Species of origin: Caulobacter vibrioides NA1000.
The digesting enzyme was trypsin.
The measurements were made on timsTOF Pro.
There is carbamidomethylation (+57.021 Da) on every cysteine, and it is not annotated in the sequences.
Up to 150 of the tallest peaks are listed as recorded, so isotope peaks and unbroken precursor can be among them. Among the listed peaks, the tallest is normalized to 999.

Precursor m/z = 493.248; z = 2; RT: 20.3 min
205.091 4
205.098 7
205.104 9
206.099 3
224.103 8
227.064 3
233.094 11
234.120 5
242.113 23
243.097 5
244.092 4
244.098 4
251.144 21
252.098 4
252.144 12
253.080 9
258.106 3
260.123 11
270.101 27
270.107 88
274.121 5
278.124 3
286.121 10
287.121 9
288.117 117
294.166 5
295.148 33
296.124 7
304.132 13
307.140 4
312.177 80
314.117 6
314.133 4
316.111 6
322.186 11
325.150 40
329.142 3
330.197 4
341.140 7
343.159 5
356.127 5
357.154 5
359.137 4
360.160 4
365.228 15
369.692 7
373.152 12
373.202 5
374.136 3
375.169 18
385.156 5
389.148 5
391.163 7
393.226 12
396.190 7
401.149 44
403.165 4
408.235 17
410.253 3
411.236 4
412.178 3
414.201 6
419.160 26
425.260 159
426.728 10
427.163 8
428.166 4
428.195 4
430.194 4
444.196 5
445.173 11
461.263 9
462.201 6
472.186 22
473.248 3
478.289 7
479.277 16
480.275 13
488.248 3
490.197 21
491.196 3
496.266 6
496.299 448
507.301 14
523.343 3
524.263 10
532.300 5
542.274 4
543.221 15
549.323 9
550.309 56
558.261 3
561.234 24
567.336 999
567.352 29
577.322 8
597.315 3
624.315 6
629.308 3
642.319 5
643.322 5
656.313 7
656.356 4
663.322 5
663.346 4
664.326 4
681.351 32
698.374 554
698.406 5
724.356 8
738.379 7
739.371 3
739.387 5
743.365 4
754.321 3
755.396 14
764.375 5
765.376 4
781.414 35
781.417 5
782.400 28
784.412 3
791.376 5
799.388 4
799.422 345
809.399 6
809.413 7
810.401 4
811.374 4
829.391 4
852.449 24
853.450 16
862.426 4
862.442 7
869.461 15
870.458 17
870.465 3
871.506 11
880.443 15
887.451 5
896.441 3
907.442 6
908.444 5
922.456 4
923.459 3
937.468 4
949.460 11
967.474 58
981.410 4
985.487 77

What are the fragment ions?
m/z 205.098: internal-TM-CO
m/z 233.094: internal-TM
m/z 260.123: a3
m/z 270.107: b3-H2O
m/z 274.121: internal-MAA
m/z 286.121: internal-ATM-H2O
m/z 288.117: b3
m/z 294.166: y2-H2O
m/z 295.148: y2-NH3
m/z 304.132: internal-ATM
m/z 312.177: y2
m/z 322.186: internal-ALH
m/z 375.169: internal-ATMA
m/z 391.163: a4
m/z 393.226: internal-AALH
m/z 401.149: b4-H2O
m/z 408.235: y3-NH3
m/z 419.160: b4
m/z 425.260: y3
m/z 426.728: y8-H2O 2+
m/z 462.201: a5
m/z 472.186: b5-H2O
m/z 478.289: y4-H2O
m/z 479.277: y4-NH3
m/z 490.197: b5
m/z 491.196: b5 iso1
m/z 496.299: y4
m/z 543.221: b6-H2O
m/z 550.309: y5-NH3
m/z 561.234: b6
m/z 567.336: y5
m/z 656.313: b7-H2O
m/z 681.351: y6-NH3
m/z 698.374: y6
m/z 781.414: y7-H2O
m/z 782.400: y7-NH3
m/z 799.422: y7
m/z 811.374: b8
m/z 852.449: y8-H2O
m/z 853.450: y8-H2O iso1
m/z 870.458: y8
m/z 985.487: parent

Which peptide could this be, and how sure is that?
DATMAALHR, confident, 99%

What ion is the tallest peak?
Peak m/z 567.336 -> y5: the last 5 residues (AALHR), charge 1+.

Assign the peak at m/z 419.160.
The peak at m/z 419.160 is the ion b4, which here means the first 4 residues (DATM), charge 1+.

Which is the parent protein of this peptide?
Phosphonates import ATP-binding protein PhnC (phnC, Q9AB70), residues 132 to 140.

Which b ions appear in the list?
b3, b4, b5, b6 and b8.